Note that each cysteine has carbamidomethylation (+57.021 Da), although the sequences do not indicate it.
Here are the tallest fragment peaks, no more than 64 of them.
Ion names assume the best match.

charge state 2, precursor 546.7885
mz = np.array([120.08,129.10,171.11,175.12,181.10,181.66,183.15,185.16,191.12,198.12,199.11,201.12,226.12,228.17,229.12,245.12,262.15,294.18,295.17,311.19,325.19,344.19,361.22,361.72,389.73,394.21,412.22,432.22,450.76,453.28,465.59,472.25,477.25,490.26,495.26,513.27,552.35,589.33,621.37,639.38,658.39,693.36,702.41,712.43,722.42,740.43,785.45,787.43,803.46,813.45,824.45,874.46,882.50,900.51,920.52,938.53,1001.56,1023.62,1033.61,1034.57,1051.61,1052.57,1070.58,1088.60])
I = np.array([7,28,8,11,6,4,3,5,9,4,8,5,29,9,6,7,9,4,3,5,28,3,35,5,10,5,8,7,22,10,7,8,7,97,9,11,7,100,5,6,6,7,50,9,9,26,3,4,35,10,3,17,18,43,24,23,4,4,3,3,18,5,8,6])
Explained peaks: y1 +R at 175.12, y4 +AEG at 432.22, y6 +LL at 658.39, y7 +E at 787.43, y8 +S at 874.46, a2 at 191.12, immonium F at 120.08
Peptide: AFSELLAEGR
Certainty: 90%
Calculated mass: 1091.5611 Da
Intensity explained: 7%
Cleavages seen: 5 of 9
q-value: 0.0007
Protein: Trehalose-6-phosphate synthase (otsA, P9WN11)
Residues: 317-326
Organism: Mycobacterium tuberculosis
Precursor neutral mass: 1091.562 Da
Apparently also in the isolation window: KVPQVSTPTLVEVSR [z=3] - b2 at 228.17, y2 at 262.15, y3 at 361.22, b4 at 453.28, y4 at 490.26, b5 at 552.35, y5 at 589.33, b6 at 639.38, y6 at 702.41, b7 at 740.43, y7 at 803.46, y8 at 900.51, b9 at 938.53, y9 at 1001.56, b10 at 1051.61, y10 at 1088.60

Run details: The material is from Mycobacterium tuberculosis H37Rv. The peptides come from proteins digested with trypsin. Tandem mass spectra were obtained on Orbitrap Eclipse.